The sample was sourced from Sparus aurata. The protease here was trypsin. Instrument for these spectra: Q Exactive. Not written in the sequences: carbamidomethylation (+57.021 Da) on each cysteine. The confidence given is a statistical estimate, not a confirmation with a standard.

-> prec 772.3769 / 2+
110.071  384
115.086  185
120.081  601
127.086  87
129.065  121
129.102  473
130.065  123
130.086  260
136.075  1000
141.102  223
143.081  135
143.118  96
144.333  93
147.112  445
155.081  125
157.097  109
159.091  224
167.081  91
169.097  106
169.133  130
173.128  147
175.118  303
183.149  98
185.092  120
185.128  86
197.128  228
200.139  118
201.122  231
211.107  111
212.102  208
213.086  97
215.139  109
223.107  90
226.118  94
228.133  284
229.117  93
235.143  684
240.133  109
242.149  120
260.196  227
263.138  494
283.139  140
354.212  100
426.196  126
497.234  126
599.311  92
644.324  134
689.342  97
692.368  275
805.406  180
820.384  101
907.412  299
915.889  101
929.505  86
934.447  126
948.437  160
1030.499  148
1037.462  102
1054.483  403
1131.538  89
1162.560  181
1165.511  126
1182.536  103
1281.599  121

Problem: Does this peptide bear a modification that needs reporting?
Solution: Nope.

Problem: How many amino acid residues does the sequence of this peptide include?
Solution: Peptide length = 13 residues.

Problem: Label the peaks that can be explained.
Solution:
  147.112 y1
  260.196 y2
  689.342 y6
  820.384 y7
  907.412 y8
  1054.483 y9
  1182.536 y10
  1281.599 y11
  263.138 b2
  129.102 y1-18
  130.086 y1-17
  1037.462 y9-17
  1165.511 y10-17
  235.143 a2
  200.139 int(VQ-28)
  228.133 int(VQ)
  242.149 int(QL)
  120.081 Imm-F
  136.075 Imm-Y

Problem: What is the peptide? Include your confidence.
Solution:
  YVVQFSMEGDQLK, 99%

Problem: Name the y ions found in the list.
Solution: y1, y2, y6, y7, y8, y9, y10 and y11.

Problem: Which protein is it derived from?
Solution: Poly [ADP-ribose] polymerase (parp4, A0A671Z2W0), residues 579 to 591.

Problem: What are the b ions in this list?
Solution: b2.